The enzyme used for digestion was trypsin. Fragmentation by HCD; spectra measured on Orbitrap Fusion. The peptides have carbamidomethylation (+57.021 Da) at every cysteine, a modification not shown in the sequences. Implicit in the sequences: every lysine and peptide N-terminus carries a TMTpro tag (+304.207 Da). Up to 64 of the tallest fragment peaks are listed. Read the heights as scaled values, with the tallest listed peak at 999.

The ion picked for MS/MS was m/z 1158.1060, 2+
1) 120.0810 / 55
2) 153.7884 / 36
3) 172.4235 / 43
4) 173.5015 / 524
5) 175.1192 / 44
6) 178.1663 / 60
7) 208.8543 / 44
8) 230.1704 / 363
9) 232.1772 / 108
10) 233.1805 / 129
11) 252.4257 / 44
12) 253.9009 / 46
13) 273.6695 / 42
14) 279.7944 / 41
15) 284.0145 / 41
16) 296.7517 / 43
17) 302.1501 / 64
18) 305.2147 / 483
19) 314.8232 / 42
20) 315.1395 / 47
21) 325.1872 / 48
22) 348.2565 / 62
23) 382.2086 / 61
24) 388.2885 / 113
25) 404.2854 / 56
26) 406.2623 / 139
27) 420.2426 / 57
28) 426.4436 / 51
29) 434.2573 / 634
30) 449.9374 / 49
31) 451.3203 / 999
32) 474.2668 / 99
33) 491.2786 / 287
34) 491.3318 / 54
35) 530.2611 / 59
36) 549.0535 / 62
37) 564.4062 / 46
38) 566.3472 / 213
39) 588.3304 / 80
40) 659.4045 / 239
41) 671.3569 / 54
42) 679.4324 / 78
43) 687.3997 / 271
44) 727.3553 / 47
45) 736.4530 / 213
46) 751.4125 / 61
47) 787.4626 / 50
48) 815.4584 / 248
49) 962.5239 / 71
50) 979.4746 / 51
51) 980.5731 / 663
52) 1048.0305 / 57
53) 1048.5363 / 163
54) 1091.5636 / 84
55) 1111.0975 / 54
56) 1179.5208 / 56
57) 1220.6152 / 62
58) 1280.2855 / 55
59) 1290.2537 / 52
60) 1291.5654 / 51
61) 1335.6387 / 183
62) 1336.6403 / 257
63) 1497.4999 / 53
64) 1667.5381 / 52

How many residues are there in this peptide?
Number of residues: 15.

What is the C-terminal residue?
K (lysine).

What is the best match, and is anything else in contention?
EGPVQFEEDPFGLDK (0.99)

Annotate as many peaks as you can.
451.3203 [y1] | 566.3472 [y2] | 679.4324 [y3] | 736.4530 [y4] | 980.5731 [y6] | 434.2573 [b1] | 491.2786 [b2] | 588.3304 [b3] | 687.3997 [b4] | 815.4584 [b5] | 962.5239 [b6] | 1091.5636 [b7] | 1220.6152 [b8] | 1335.6387 [b9] | 406.2623 [a1] | 659.4045 [a4] | 787.4626 [a5] | 302.1501 [internal-PFG] | 325.1872 [internal-PVQ] | 382.2086 [internal-GPVQ] | 530.2611 [internal-PFGLD] | 120.0810 [imm F] | 305.2147 [tag ion] | 1336.6403 [b9 13C]